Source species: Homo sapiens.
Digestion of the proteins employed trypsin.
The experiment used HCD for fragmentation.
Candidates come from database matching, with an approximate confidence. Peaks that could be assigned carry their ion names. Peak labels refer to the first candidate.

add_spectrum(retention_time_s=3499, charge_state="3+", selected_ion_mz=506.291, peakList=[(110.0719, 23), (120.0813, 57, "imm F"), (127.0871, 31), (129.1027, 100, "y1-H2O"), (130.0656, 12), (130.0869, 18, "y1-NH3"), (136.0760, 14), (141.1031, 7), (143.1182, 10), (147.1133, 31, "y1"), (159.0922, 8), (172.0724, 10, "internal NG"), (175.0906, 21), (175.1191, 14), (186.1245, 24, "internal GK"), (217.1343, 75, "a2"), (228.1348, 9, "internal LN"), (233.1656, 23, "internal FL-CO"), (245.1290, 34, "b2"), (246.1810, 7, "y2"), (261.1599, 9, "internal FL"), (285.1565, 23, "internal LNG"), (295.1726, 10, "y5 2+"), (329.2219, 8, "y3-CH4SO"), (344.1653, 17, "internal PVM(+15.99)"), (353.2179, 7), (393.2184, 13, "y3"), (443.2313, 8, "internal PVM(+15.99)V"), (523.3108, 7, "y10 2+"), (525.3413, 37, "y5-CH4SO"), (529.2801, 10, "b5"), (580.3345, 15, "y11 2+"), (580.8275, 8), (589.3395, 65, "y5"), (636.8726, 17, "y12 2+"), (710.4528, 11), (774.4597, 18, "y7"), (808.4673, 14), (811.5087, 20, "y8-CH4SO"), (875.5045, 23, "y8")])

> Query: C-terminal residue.
Lysine [K].

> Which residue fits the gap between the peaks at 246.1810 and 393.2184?
Observed difference: 147.0374. Matching residue: methionine (M) with oxidation. Residue mass: 147.0354.

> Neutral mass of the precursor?
1515.851 Da, which is the difference m/z − 1.00728 multiplied by 3.

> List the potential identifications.
PFLNGLTGKPVM(+15.99)VK
Confidence: 0.99

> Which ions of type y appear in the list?
y1, y2, y3, y5, y7, y8, y10, y11 and y12.

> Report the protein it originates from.
Small nuclear ribonucleoprotein F (SNRPF, P62306), residues 9 to 22.

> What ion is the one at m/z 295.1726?
At m/z 295.1726: y5 2+, corresponding to the last 5 residues (PVMVK), charge 2+.

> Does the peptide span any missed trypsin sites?
No site was missed.